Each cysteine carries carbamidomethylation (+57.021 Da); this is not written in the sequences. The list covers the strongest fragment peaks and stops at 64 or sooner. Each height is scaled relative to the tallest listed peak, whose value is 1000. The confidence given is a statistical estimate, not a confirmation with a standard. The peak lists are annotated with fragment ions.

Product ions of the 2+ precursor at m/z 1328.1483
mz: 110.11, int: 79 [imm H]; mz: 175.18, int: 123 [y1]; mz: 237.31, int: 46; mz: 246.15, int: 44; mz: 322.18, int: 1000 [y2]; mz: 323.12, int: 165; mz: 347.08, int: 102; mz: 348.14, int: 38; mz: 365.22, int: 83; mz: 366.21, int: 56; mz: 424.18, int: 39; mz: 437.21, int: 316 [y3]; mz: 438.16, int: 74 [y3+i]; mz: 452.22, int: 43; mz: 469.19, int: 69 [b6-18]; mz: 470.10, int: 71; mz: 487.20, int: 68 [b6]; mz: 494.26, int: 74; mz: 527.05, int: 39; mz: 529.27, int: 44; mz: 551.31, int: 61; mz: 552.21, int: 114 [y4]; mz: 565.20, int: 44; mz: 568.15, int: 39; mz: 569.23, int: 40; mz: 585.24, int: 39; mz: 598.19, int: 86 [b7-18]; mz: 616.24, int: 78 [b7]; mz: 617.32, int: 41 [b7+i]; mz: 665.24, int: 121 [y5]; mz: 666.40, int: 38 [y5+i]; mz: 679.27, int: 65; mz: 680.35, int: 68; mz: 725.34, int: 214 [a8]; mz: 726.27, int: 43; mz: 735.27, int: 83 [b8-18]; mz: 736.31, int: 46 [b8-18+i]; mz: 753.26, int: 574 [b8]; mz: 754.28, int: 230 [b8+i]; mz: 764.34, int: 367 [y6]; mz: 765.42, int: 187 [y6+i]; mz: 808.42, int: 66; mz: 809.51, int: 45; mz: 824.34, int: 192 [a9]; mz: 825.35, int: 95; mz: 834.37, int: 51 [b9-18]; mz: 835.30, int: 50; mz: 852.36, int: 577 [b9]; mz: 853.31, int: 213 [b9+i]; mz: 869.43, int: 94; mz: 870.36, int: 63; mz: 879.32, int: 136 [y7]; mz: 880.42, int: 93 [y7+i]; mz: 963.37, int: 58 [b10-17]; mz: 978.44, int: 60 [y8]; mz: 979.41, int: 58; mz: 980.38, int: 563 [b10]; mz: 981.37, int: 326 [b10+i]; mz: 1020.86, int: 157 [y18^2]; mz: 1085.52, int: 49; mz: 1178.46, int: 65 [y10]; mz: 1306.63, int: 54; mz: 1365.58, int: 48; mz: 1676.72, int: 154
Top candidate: TAEGGAEHVQPITGESIVDVLDDFR
Assignment confidence: 0.99
Calculated mass: 2654.2824 Da
Error: -0.1 ppm
Share of listed intensity explained: 76%
Bond coverage: 14 of 24
Precursor neutral mass: 2654.282 Da

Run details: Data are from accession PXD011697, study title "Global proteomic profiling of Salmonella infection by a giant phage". Sample organism: Salmonella phage SPN3US. The sample: material: cells; medium: M9CA medium with glucose. Proteolytic enzyme: trypsin. What were the spectra measured on? Orbitrap Fusion Lumos. Fragment masses are of low resolution, good to about 0.5 m/z.